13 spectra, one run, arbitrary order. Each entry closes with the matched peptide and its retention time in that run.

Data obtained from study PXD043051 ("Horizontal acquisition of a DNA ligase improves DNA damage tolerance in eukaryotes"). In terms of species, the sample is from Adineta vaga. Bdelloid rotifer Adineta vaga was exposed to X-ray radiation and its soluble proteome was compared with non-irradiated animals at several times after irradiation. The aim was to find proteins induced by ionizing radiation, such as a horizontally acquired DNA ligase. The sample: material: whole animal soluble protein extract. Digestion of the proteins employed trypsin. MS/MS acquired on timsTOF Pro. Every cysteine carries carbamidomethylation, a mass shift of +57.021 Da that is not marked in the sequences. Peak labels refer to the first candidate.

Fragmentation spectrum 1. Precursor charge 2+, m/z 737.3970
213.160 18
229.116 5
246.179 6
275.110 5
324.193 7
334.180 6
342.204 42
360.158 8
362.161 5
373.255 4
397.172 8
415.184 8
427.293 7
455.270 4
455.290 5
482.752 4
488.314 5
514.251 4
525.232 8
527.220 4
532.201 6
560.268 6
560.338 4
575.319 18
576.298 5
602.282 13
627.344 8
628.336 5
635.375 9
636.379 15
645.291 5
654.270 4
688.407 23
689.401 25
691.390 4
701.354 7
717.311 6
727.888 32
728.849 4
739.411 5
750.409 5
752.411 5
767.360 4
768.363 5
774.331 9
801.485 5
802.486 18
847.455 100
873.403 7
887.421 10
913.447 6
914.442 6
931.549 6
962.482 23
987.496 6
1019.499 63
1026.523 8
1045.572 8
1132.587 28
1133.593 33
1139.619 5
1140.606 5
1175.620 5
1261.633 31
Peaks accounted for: y2 +VK at 246.179 | y4 +IE at 488.314 | y5 +F at 635.375 | y6 +D at 750.409 | y7 +P at 847.455 | y8 +D at 962.482 | y9 +G at 1019.499 | y10 +L at 1132.587 | y11 +E at 1261.633 | b2 +LV at 213.160 | b3 +E at 342.204 | b4 +L at 455.290 | b6 +GD at 627.344 | b3-H2O at 324.193 | a4 at 427.293 | internal-VE at 229.116 | internal-PDF at 360.158 | internal-ELGD at 415.184 | internal-PDFIE at 602.282 | internal-PDFIEV at 701.354 | y10 isotope at 1133.593
Proposed peptide: LVELGDPDFIEVK
P(correct): 99%
Alternative assignments: n/a
Eluted at 73.1 min

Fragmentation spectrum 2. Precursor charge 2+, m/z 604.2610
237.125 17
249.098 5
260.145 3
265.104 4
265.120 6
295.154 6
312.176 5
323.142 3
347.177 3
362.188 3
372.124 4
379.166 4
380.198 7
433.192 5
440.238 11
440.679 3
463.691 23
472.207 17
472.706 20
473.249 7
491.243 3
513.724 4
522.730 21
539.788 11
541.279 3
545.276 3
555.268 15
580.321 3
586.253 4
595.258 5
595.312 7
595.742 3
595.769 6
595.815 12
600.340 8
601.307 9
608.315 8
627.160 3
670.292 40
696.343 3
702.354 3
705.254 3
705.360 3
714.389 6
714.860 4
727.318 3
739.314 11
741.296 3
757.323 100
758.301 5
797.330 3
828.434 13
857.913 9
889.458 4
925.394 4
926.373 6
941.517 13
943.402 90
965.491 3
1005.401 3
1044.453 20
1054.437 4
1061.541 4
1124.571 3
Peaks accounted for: y2 +HR at 312.176 | y3 +Q at 440.238 | y4 +D at 555.268 | y5 +D at 670.292 | y6 +S at 757.323 | y6++ at 379.166 | y7 +W at 943.402 | y7++ at 472.207 | y8 +T at 1044.453 | y8++ at 522.730 | b2 +YT at 265.120 | y2-NH3 at 295.154 | y6-H2O at 739.314 | y7-H2O at 925.394 | y7-NH3 at 926.373 | y7-NH3++ at 463.691 | y8-H2O++ at 513.724 | b3-H2O at 433.192 | a2 at 237.125 | precursor-H2O++ at 595.258 | precursor-NH3++ at 595.742
Proposed peptide: YTWSDDQHR
P(correct): 99%
Alternative assignments: n/a
Probably mixed in: EHLNIQGSGPR/2 at m/z 604.31, with y5 at 473.249 | y6 at 601.307 | y7 at 714.389 | y8 at 828.434 | y9 at 941.517
Eluted at 12.8 min

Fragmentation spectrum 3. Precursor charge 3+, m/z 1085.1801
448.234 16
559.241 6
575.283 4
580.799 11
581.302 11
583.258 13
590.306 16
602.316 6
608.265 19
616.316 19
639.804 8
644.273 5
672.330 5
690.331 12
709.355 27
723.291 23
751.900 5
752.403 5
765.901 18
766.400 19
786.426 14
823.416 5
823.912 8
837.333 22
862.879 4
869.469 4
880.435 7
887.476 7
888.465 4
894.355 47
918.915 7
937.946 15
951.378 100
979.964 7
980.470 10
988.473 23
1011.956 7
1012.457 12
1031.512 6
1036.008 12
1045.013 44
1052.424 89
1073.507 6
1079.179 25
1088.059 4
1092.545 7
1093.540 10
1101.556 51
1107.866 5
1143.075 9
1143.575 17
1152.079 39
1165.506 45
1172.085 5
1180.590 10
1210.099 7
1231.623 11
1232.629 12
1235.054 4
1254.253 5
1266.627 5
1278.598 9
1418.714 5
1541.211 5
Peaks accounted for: y3 +CLR at 448.234 | y4 +C at 608.265 | y5 +D at 723.291 | y6 +N at 837.333 | y7 +G at 894.355 | y8 +G at 951.378 | y9 +T at 1052.424 | y10 +L at 1165.506 | y10++ at 583.258 | y11 +L at 1278.598 | y11++ at 639.804 | y12++ +T at 690.331 | y16++ at 918.915 | y17++ +W at 1011.956 | b6 at 590.306 | b8 +PV at 786.426 | b9 +T at 887.476 | b11++ +CL at 580.799 | b12 +A at 1231.623 | b12++ at 616.316 | b13++ +W at 709.355 | b14++ +L at 765.901 | b15++ +D at 823.416 | b16++ +N at 880.435 | b17++ +D at 937.946 | b18++ +T at 988.473 | b19++ +L at 1045.013 | b20++ +L at 1101.556 | b21++ +T at 1152.079 | b22++ +G at 1180.590 | b9-H2O at 869.469 | b18-NH3++ at 979.964 | b19-H2O++ at 1036.008 | b20-H2O++ at 1092.545 | b21-H2O++ at 1143.075 | b22-NH3++ at 1172.085 | precursor-H2O+++ at 1079.179 | b11++ isotope at 581.302 | b14++ isotope at 766.400 | b15++ isotope at 823.912 | b18-NH3++ isotope at 980.470 | y17++ isotope at 1012.457 | b21-H2O++ isotope at 1143.575 | b12 isotope at 1232.629
Proposed peptide: GAHPLNPVTCLAWLDNDTLLTGGNDCCLR
P(correct): 99%
Alternative assignments: n/a
Eluted at 87.4 min

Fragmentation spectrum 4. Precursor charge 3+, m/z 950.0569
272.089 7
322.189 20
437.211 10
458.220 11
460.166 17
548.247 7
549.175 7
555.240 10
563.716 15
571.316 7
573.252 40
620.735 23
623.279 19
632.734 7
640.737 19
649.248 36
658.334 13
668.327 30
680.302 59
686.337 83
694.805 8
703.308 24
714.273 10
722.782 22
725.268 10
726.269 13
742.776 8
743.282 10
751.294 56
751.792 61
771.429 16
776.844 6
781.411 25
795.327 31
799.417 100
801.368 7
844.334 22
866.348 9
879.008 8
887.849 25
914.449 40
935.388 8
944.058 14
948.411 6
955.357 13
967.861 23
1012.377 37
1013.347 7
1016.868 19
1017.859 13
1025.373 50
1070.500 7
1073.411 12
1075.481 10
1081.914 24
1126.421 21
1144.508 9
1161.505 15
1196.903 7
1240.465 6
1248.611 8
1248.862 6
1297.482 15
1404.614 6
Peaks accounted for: y2 +FR at 322.189 | y3 +D at 437.211 | y5 +GE at 623.279 | y6 +G at 680.302 | y7 +D at 795.327 | y8 +C at 955.357 | y9 +G at 1012.377 | y10 +N at 1126.421 | y10++ at 563.716 | y11 +N at 1240.465 | y11++ at 620.735 | y12 +G at 1297.482 | y12++ at 649.248 | y13++ +F at 722.782 | y14++ +G at 751.294 | y15++ +W at 844.334 | y16++ +S at 887.849 | y17++ +C at 967.861 | y18++ +D at 1025.373 | y19++ +I at 1081.914 | b4 at 458.220 | b5 +D at 573.252 | b6 +L at 686.337 | b7 +I at 799.417 | b8 +D at 914.449 | b10 +CS at 1161.505 | b12 +WG at 1404.614 | y4-H2O at 548.247 | y12-NH3++ at 640.737 | y13-NH3++ at 714.273 | y14-NH3++ at 742.776 | y18-NH3++ at 1016.868 | y19-NH3++ at 1073.411 | b5-H2O at 555.240 | b6-H2O at 668.327 | b7-H2O at 781.411 | a7 at 771.429 | precursor-H2O+++ at 944.058 | internal-SEQD at 460.166 | internal-DCSW at 549.175 | y14-NH3++ isotope at 743.282 | y14++ isotope at 751.792
Proposed peptide: LSEQDLIDCSWGFGNNGCDGGEDFR
P(correct): 99%
Alternative assignments: n/a
Eluted at 82.3 min

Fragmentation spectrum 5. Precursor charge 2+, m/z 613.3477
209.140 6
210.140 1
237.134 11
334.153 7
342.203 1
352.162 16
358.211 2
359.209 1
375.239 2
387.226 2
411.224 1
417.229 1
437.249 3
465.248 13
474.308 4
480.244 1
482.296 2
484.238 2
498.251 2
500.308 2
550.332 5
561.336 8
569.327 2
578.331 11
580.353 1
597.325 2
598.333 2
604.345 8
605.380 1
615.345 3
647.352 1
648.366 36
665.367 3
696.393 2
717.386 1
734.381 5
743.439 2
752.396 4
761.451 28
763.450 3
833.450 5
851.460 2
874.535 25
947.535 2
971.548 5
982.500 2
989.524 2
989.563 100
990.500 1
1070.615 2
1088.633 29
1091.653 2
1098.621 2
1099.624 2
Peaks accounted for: y3 +ISR at 375.239 | y4 +V at 474.308 | y5 +S at 561.336 | y6 +S at 648.366 | y7 +L at 761.451 | y8 +L at 874.535 | y9 +D at 989.563 | y10 +V at 1088.633 | b2 +HV at 237.134 | b3 +D at 352.162 | b4 +L at 465.248 | b5 +L at 578.331 | b6 +S at 665.367 | b7 +S at 752.396 | b8 +V at 851.460 | y3-NH3 at 358.211 | y7-H2O at 743.439 | y9-H2O at 971.548 | y10-H2O at 1070.615 | b3-H2O at 334.153 | b6-H2O at 647.352 | b7-H2O at 734.381 | b8-H2O at 833.450 | b8-H2O++ at 417.229 | a2 at 209.140 | a4 at 437.249 | a5 at 550.332 | precursor-H2O++ at 604.345 | internal-DLL at 342.203 | internal-LSSV at 387.226
Proposed peptide: HVDLLSSVISR
P(correct): 99%
Alternative assignments: n/a
Eluted at 51.6 min

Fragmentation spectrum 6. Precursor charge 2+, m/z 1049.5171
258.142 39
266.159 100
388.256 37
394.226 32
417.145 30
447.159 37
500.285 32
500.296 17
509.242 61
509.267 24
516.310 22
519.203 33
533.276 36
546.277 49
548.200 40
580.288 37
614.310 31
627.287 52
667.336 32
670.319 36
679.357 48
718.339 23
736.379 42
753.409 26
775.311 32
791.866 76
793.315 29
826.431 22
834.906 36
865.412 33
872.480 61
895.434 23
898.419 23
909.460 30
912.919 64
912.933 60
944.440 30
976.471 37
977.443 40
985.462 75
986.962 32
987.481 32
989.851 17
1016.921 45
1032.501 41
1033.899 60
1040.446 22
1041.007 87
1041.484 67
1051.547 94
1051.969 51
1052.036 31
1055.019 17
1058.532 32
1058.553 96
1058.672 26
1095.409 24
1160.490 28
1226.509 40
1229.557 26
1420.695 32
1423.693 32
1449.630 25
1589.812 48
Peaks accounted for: y3 +LQK at 388.256 | y4 +Q at 516.310 | y7 +QID at 872.480 | y9 +GE at 1058.553 | y14 at 1589.812 | y17++ +HQD at 985.462 | b2 +KH at 266.159 | b3 +Q at 394.226 | b4 +D at 509.242 | b5 +A at 580.288 | b6 +V at 679.357 | b8 +TE at 909.460 | b14++ at 791.866 | b17++ +QLQ at 976.471 | y2-NH3 at 258.142 | y5-NH3 at 614.310 | precursor-NH3++ at 1041.007 | internal-EMGE at 447.159
Proposed peptide: KHQDAVTEMGEQIDQLQK
P(correct): 99%
Alternative assignments: n/a
Eluted at 42.9 min

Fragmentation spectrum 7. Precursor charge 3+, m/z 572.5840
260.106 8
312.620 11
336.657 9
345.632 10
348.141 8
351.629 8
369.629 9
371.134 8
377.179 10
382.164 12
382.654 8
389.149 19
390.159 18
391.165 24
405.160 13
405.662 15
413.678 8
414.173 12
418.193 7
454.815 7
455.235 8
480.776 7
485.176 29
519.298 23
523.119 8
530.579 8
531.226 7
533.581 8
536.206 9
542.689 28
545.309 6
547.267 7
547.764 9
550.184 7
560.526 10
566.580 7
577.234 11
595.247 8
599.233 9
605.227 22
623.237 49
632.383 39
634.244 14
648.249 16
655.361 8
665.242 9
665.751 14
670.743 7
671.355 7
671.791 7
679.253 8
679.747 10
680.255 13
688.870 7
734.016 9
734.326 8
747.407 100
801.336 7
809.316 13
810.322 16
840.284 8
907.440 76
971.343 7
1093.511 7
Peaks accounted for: y4 at 519.298 | y5 +L at 632.383 | y6 +D at 747.407 | y7 +C at 907.440 | y8 +W at 1093.511 | y8++ at 547.267 | b4 at 536.206 | b5 +S at 623.237 | b6 +W at 809.316 | b6++ at 405.160 | b7++ +C at 485.176 | b8++ +D at 542.689 | b9++ +L at 599.233 | b10++ +C at 679.253 | b5-H2O at 605.227 | precursor-H2O+++ at 566.580 | internal-CV at 260.106 | internal-CDL at 389.149 | y8++ isotope at 547.764
Proposed peptide: THHCSWCDLCVLK
P(correct): 99%
Alternative assignments: n/a
Eluted at 39.4 min

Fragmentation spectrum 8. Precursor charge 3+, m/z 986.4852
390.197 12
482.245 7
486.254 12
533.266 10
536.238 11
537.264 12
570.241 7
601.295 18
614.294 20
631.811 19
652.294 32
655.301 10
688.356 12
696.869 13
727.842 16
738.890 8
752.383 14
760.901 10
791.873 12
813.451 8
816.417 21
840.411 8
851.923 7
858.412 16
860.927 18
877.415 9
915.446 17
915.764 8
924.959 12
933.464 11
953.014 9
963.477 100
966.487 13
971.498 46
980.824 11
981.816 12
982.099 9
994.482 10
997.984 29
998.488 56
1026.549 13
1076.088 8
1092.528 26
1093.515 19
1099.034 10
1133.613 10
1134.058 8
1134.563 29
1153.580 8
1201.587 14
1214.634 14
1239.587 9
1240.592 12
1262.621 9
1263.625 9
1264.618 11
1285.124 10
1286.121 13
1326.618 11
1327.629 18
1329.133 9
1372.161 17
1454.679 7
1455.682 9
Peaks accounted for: y3 +NEK at 390.197 | y4 +F at 537.264 | y5 +D at 652.294 | y8 +PTL at 963.477 | y8++ at 482.245 | y9 +E at 1092.528 | y10 +F at 1239.587 | y11 +S at 1326.618 | y12 +Q at 1454.679 | y12++ at 727.842 | y13++ +Q at 791.873 | b5 at 614.294 | b7 +PF at 858.412 | b8 +I at 971.498 | b8++ at 486.254 | b9 +Y at 1134.563 | b10 +Q at 1262.621 | b10++ at 631.811 | b11++ +L at 688.356 | b12++ +Q at 752.383 | b13++ +Q at 816.417 | b15++ +SF at 933.464 | b16++ +E at 997.984 | b19++ +PTL at 1153.580 | y11-NH3++ at 655.301 | b7-H2O at 840.411 | b15-NH3++ at 924.959 | b16++ isotope at 998.488 | y10 isotope at 1240.592 | b10 isotope at 1263.625 | b10 2nd isotope at 1264.618 | y12 isotope at 1455.682
Proposed peptide: FHLSEPFIYQLQQSFEPTLDFNEK
P(correct): 99%
Alternative assignments: n/a
Eluted at 93.5 min

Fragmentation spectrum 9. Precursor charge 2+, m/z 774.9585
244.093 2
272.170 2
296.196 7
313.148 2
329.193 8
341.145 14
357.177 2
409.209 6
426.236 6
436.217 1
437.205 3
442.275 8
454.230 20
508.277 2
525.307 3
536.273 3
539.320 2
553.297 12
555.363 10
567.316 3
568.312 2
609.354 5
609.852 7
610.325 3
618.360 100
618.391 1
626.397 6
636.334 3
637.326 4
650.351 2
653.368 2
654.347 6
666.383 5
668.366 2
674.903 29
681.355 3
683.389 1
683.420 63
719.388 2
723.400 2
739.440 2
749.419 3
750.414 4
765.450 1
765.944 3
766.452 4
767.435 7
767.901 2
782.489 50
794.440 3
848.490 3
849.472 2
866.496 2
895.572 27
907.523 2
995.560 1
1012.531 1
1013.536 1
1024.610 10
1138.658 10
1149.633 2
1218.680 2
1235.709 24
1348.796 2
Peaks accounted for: y2 +PR at 272.170 | y3 +G at 329.193 | y4 +I at 442.275 | y5 +I at 555.363 | y6 +A at 626.397 | y7 +G at 683.420 | y8 +V at 782.489 | y9 +L at 895.572 | y10 +E at 1024.610 | y11 +N at 1138.658 | y12 +P at 1235.709 | y12++ at 618.360 | y13 +L at 1348.796 | y13++ at 674.903 | b5 at 525.307 | b6 +E at 654.347 | b7 +L at 767.435 | b8 +V at 866.496 | y12-NH3 at 1218.680 | y12-H2O++ at 609.354 | y12-NH3++ at 609.852 | b3-H2O at 296.196 | b5-NH3 at 508.277 | b6-H2O at 636.334 | b6-NH3 at 637.326 | b7-H2O at 749.419 | b7-NH3 at 750.414 | b8-H2O at 848.490 | b8-NH3 at 849.472 | a7 at 739.440 | precursor-H2O++ at 765.944 | precursor-NH3++ at 766.452 | internal-NE at 244.093 | internal-PNE at 341.145 | internal-NEL at 357.177 | internal-TLPN at 426.236 | internal-LPNE at 454.230 | internal-PNELV at 553.297
Proposed peptide: VTLPNELVGAIIGPR
P(correct): 99%
Alternative assignments: n/a
Eluted at 83.0 min

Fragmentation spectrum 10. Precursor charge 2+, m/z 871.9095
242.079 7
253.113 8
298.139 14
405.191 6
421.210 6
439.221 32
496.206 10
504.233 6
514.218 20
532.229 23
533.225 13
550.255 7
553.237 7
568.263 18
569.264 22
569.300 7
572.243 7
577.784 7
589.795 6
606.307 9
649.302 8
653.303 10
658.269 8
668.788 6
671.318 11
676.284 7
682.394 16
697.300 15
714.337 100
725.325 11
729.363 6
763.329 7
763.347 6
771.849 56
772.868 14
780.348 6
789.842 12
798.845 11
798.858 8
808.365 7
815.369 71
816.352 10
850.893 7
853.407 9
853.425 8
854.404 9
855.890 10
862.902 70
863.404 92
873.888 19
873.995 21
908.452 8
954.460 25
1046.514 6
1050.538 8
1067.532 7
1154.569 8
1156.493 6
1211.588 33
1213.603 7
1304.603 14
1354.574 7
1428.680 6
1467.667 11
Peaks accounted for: y3 +YEK at 439.221 | y4 +E at 568.263 | y5 +E at 697.300 | y6 +R at 853.407 | y7 +T at 954.460 | y8 +L at 1067.532 | y9 +S at 1154.569 | y9++ at 577.784 | y10 +G at 1211.588 | y10++ at 606.307 | y12++ +SE at 714.337 | y13++ +D at 771.849 | y14++ +S at 815.369 | b5 at 532.229 | b7 +GS at 676.284 | b10 +LTR at 1046.514 | b12 +EE at 1304.603 | b13 +Y at 1467.667 | b14++ +E at 798.858 | y3-H2O at 421.210 | y4-H2O at 550.255 | y9-NH3++ at 569.264 | y13-NH3++ at 763.329 | b3-H2O at 298.139 | b5-H2O at 514.218 | b7-H2O at 658.269 | b13-H2O++ at 725.325 | b14-H2O++ at 789.842 | a5 at 504.233 | precursor-H2O++ at 862.902 | precursor-NH3++ at 863.404 | y6 isotope at 854.404
Proposed peptide: LSDSEGSLTREEYEK
P(correct): 99%
Alternative assignments: n/a
Eluted at 24.9 min

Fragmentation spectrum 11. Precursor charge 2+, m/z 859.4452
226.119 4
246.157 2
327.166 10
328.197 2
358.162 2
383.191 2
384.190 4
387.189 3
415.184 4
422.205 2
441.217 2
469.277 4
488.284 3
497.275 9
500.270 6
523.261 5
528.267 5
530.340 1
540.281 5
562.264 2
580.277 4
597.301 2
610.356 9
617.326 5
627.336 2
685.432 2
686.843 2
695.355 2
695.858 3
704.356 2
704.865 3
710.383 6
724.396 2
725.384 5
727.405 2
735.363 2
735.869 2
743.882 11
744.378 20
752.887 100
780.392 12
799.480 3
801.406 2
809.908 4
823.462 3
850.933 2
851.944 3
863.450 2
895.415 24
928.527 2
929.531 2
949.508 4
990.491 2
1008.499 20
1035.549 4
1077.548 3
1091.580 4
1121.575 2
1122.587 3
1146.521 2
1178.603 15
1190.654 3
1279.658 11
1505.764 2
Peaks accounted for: y2 +AR at 246.157 | y4 +EL at 488.284 | y5 +E at 617.326 | y6 +Y at 780.392 | y7 +D at 895.415 | y8 +I at 1008.499 | y9 +L at 1121.575 | y10 +G at 1178.603 | y11 +T at 1279.658 | y12++ +Q at 704.356 | y13++ +P at 752.887 | y14++ +N at 809.908 | b5 at 540.281 | b6 +G at 597.301 | b7 +L at 710.383 | b8 +I at 823.462 | y8-H2O at 990.491 | y12-H2O++ at 695.355 | y12-NH3++ at 695.858 | y13-H2O++ at 743.882 | y13-NH3++ at 744.378 | y14-NH3++ at 801.406 | b4-NH3 at 422.205 | b6-NH3 at 580.277 | precursor-NH3++ at 850.933 | internal-PQ at 226.119 | internal-PQT at 327.166 | internal-PQTG at 384.190 | internal-PQTGL at 497.275 | internal-PQTGLI at 610.356
Proposed peptide: VNPQTGLIDYEELAR
P(correct): 99%
Alternative assignments: n/a
Eluted at 64.3 min

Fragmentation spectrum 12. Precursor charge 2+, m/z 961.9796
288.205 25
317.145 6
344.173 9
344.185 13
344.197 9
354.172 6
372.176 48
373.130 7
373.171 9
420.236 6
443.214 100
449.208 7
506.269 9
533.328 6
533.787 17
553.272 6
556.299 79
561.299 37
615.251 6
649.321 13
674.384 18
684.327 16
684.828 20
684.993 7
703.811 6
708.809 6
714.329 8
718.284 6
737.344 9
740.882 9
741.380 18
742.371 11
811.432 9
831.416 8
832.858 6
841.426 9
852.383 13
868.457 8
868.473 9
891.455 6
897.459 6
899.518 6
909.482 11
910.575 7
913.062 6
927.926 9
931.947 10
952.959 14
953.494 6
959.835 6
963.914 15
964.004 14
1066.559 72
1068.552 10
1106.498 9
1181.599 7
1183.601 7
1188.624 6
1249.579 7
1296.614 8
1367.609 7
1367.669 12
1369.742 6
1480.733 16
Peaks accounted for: y2 +IR at 288.205 | y5 +GTD at 561.299 | y6 +I at 674.384 | y7 +H at 811.432 | y8 +G at 868.457 | y10 +PT at 1066.559 | y10++ at 533.787 | y11 +D at 1181.599 | y12 +D at 1296.614 | y13 +A at 1367.669 | y13++ at 684.327 | y14 +I at 1480.733 | y14++ at 740.882 | b3 +(ac)-TDI at 372.176 | b4 +A at 443.214 | b5 +I at 556.299 | b7 +AD at 742.371 | b12 at 1249.579 | b3-H2O at 354.172 | a3 at 344.185 | precursor-H2O++ at 952.959 | internal-PTGHI at 506.269 | y13++ isotope at 684.828
Proposed peptide: (ac)-TDIAIADDPTGHIGTDIR
P(correct): 99%
Alternative assignments: n/a
Eluted at 68.2 min

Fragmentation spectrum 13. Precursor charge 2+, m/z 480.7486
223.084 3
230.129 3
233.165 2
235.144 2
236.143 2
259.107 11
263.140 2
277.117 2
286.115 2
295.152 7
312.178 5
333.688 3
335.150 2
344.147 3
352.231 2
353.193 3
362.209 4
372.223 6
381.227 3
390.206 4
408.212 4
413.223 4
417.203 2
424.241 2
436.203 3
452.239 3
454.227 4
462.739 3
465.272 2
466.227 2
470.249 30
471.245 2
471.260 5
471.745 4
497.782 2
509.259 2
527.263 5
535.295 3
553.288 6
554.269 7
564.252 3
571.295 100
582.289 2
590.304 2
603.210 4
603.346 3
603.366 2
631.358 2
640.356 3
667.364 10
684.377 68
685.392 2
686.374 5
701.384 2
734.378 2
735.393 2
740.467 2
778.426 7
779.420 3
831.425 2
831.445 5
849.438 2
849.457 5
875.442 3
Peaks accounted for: y2 +HR at 312.178 | y3 +T at 413.223 | y4 +G at 470.249 | y5 +T at 571.295 | y6 +L at 684.377 | y7 +F at 831.445 | b2 +(ac)-SF at 277.117 | b3 +L at 390.206 | y2-NH3 at 295.152 | y4-H2O at 452.239 | y5-H2O at 553.288 | y5-NH3 at 554.269 | y6-NH3 at 667.364 | y6-H2O++ at 333.688 | b2-H2O at 259.107 | a3 at 362.209 | precursor-H2O++ at 471.745
Proposed peptide: (ac)-SFLTGTHR
P(correct): 99%
Alternative assignments: n/a
Eluted at 34.2 min